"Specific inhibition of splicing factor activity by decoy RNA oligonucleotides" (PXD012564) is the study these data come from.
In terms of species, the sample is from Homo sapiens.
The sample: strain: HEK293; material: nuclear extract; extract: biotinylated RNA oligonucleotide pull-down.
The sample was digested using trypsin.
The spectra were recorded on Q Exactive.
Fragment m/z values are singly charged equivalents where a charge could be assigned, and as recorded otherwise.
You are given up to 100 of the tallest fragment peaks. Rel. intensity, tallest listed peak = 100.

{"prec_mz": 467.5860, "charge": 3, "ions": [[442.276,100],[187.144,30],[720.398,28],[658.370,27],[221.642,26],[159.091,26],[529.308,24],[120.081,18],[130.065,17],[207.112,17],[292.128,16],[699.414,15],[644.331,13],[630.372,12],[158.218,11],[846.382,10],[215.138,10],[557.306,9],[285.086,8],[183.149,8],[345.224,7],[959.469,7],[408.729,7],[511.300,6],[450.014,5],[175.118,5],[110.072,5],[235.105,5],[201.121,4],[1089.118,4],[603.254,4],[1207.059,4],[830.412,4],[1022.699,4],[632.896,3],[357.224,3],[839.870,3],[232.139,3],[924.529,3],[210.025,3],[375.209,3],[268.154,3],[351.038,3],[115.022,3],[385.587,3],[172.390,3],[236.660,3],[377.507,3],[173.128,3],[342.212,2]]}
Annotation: 120.08: imm(F); 159.09: imm(W); 173.13: a2; 175.12: y1; 201.12: b2; 221.64: y4++; 232.14: y2; 345.22: y3; 357.22: b3; 442.28: y4; 511.30: b5; 557.31: y5; 603.25: int. PGFWD; 630.37: a6; 644.33: y11++; 658.37: b6; 959.47: b8
Best hit: LSRPGFWDPIGR
Posterior probability: 0.99
Modified residues: none; Molecular formula: C65H97N19O16; Monoisotopic mass: 1399.7361 Da; Precursor error: +0.1 ppm; Backbone bonds with an ion: 10 of 11; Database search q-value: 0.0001; Precursor neutral mass: 1399.736 Da; Order not fixed by the main ion series: P4-G5